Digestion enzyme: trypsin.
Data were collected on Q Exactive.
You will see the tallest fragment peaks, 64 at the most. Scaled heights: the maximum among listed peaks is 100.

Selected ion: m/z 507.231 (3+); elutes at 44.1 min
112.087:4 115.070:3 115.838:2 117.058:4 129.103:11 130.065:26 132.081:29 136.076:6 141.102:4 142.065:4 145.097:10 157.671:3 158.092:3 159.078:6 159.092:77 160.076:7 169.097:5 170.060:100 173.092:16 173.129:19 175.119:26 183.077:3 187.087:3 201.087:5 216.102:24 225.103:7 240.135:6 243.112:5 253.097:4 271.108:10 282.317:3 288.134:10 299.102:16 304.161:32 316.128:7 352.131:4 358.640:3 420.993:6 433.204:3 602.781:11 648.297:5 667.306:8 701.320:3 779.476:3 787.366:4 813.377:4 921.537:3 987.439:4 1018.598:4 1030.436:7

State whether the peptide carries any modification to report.
No reportable modification.

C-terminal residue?
R (arginine).

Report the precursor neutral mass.
1518.671 Da [(m/z − 1.00728) × 3].

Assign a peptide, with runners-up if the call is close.
WEAEEARNTEER 99%

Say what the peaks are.
112.09 -> immonium R-NH3, 158.09 -> y1-NH3, 159.09 -> immonium W, 175.12 -> y1, 288.13 -> a2, 304.16 -> y2, 316.13 -> b2, 433.20 -> y3, 602.78 -> y10(2+), 648.30 -> y5, 667.31 -> y11(2+), 787.37 -> y6-NH3, 987.44 -> y8-NH3

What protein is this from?
Pentacotripeptide-repeat region of PRORP domain-containing protein (LtaPh_2017200, A0A640KET7, Leishmania tarentolae), residues 990 to 1001.

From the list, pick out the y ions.
y1, y2, y3, y5, y10 and y11.